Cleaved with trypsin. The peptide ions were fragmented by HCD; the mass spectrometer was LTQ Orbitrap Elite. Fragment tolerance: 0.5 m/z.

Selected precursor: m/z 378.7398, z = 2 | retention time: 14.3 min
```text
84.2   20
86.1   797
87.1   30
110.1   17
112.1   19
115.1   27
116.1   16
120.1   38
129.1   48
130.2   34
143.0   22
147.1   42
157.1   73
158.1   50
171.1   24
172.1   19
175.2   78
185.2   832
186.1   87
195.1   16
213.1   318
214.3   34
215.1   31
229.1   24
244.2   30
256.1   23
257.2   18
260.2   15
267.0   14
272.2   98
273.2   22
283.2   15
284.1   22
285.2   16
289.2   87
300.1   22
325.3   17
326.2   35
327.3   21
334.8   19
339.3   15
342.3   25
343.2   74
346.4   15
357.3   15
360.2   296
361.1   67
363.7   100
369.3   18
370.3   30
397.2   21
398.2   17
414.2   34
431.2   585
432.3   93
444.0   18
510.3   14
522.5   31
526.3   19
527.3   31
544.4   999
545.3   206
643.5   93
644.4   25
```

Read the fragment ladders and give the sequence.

Since the precursor at m/z 378.7398 has charge 2+, its neutral mass is 755.465 Da.

With water plus a proton (19.018) as the starting point, the y ladder from the C-terminus reads:
y1 175.2: +156.2 = R
y? 289.2: +114.0 = a mass that would fit N, or G + G
y? 360.2: +71.0 = A
y? 431.2: +71.0 = A
y? 544.4: +113.2 = L/I
y? 643.5: +99.1 = V
Subtracting the last y ion from MH+: 113.0 = L/I

b series, read from the N-terminus, beginning at a proton (1.007):
b2 213.1: +212.1 = a gap, perhaps D + P, or L/I + V
b3 326.2: +113.1 = L/I
b4 397.2: +71.0 = A

Sequence with mass gaps: LVLAA<114.0>R. Any L could be I.

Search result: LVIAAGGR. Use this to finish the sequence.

114.0: GG, 114.043 by calculation
Its calculated mass is 755.465 Da, and the precursor gives 755.465.

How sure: secure, 99%
Labelled peaks:
| m/z | ion |
|---|---|
| 157.1 | y1-H2O |
| 175.2 | y1 |
| 185.2 | a2 |
| 213.1 | b2 |
| 272.2 | y3-NH3 |
| 289.2 | y3 |
| 326.2 | b3 |
| 343.2 | y4-NH3 |
| 360.2 | y4 |
| 361.1 | y4 M+1 |
| 397.2 | b4 |
| 414.2 | y5-NH3 |
| 431.2 | y5 |
| 432.3 | y5 M+1 |
| 527.3 | y6-NH3 |
| 544.4 | y6 |
| 545.3 | y6 M+1 |
| 643.5 | y7 |
| 644.4 | y7 M+1 |